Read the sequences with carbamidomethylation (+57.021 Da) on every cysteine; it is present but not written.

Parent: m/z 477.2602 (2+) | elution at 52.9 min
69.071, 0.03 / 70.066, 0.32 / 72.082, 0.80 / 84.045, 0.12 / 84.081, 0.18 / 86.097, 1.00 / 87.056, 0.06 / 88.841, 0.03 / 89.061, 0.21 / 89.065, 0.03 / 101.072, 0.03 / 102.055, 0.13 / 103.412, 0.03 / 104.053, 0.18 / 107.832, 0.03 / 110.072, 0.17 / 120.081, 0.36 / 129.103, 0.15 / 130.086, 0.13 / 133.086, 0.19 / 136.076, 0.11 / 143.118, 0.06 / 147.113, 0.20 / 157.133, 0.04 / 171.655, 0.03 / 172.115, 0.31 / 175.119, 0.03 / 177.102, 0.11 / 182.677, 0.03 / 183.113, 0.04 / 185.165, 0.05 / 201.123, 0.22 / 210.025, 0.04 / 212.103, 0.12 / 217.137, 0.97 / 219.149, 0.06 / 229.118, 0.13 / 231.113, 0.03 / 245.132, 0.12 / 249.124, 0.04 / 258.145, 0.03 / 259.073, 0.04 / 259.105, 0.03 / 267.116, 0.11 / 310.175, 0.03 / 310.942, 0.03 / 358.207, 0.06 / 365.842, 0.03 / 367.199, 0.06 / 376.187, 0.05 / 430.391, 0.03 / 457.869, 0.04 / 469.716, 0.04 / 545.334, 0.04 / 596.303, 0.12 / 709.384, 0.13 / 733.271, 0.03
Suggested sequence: MILTQGYK, 98%
Mass error: +0.7 ppm | Bonds covered: 5 of 7 | Precursor neutral mass: 952.506 Da
Ions assigned:
69.071, 0.03 = none / 70.066, 0.32 = none / 72.082, 0.80 = none / 84.045, 0.12 = immonium Q-NH3 / 84.081, 0.18 = immonium K-NH3 / 86.097, 1.00 = immonium L/I / 87.056, 0.06 = none / 88.841, 0.03 = none / 89.061, 0.21 = none / 89.065, 0.03 = none / 101.072, 0.03 = immonium Q / 102.055, 0.13 = none / 103.412, 0.03 = none / 104.053, 0.18 = immonium M / 107.832, 0.03 = none / 110.072, 0.17 = none / 120.081, 0.36 = none / 129.103, 0.15 = y1-H2O / 130.086, 0.13 = y1-NH3 / 133.086, 0.19 = none / 136.076, 0.11 = immonium Y / 143.118, 0.06 = none / 147.113, 0.20 = y1 / 157.133, 0.04 = none / 171.655, 0.03 = none / 172.115, 0.31 = none / 175.119, 0.03 = none / 177.102, 0.11 = none / 182.677, 0.03 = none / 183.113, 0.04 = none / 185.165, 0.05 = none / 201.123, 0.22 = none / 210.025, 0.04 = none / 212.103, 0.12 = none / 217.137, 0.97 = a2 / 219.149, 0.06 = none / 229.118, 0.13 = none / 231.113, 0.03 = none / 245.132, 0.12 = b2 / 249.124, 0.04 = none / 258.145, 0.03 = none / 259.073, 0.04 = none / 259.105, 0.03 = none / 267.116, 0.11 = none / 310.175, 0.03 = y2 / 310.942, 0.03 = none / 358.207, 0.06 = none / 365.842, 0.03 = none / 367.199, 0.06 = y3 / 376.187, 0.05 = none / 430.391, 0.03 = none / 457.869, 0.04 = none / 469.716, 0.04 = none / 545.334, 0.04 = none / 596.303, 0.12 = y5 / 709.384, 0.13 = y6 / 733.271, 0.03 = none

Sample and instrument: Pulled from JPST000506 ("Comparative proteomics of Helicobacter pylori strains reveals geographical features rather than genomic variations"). Experimental condition: organism: Helicobacter pylori. The peptides come from proteins digested with trypsin.